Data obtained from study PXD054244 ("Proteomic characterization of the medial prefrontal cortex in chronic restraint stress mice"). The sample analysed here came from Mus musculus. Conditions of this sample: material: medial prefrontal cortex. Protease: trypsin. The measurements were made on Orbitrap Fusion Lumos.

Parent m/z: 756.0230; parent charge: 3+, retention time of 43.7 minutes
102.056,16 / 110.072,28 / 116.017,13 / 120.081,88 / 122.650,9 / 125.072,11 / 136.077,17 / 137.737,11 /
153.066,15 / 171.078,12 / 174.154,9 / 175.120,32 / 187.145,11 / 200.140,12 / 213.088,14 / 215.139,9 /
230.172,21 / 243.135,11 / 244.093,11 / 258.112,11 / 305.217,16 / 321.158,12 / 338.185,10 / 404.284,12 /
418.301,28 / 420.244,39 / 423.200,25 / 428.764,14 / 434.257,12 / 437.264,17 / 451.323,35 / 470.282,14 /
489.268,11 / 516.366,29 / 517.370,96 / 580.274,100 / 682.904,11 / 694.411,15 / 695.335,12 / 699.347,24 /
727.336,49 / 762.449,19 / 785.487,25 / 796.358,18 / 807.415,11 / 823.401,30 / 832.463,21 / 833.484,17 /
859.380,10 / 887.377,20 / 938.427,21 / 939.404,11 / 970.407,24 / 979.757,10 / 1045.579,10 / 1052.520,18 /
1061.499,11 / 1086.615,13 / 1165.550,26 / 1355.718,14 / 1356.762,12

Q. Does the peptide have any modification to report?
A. Yes - a TMTpro tag on the N-terminus, carbamidomethylation on C2 and carbamidomethylation on C4.

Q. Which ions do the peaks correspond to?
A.
- imm(E), 102.056
- imm(F), 120.081
- imm(Y), 136.077
- y1, 175.120
- whole tag, 305.217
- y2-NH3, 321.158
- y2, 338.185
- b1, 420.244
- b2, 580.274
- y5, 695.335
- a3, 699.347
- b3, 727.336
- y6, 823.401
- a4, 859.380
- b4, 887.377
- y7, 938.427
- b5-H2O, 970.407
- y9, 1165.550

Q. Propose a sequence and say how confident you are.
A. (+304.21)-DC(+57.02)FC(+57.02)TINLDQEEVYR
How sure: firm, 99%

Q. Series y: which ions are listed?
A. y1, y2, y5, y6, y7 and y9.